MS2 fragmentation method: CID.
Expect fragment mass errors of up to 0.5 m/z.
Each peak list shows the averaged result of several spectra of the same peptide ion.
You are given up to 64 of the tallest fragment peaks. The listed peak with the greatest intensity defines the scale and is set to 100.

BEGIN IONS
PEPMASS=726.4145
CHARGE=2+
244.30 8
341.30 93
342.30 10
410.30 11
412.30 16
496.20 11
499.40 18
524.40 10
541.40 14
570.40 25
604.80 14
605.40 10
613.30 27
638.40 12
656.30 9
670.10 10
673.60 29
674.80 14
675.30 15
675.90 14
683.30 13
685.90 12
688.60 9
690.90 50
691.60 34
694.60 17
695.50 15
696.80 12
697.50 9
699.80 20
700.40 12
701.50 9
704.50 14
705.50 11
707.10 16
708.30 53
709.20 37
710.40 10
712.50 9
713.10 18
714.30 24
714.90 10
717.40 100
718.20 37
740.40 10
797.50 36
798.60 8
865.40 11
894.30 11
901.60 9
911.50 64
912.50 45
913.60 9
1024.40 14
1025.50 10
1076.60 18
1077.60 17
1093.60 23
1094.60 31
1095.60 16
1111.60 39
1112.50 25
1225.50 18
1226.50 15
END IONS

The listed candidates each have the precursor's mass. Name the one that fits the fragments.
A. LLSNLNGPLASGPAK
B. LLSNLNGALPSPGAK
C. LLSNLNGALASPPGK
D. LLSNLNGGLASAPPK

The answer is D.

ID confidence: 0.99
Peaks accounted for: 244.30 [y(2)], 341.30 [y(3)], 412.30 [y(4)], 499.40 [y(5)], 570.40 [y(6)], 740.40 [y(8)], 797.50 [y(9)], 911.50 [y(10)], 670.10 [y(14)^2+], 541.40 [b(5)], 712.50 [b(7)], 1111.60 [b(12)], 410.30 [b(4)-18], 524.40 [b(5)-17], 638.40 [b(6)-17], 1093.60 [b(12)-18], 1094.60 [b(12)-17], 717.40 [prec-18^2+], 798.60 [y(9) 13C], 912.50 [y(10) 13C], 1095.60 [b(12)-17 13C], 1112.50 [b(12) 13C]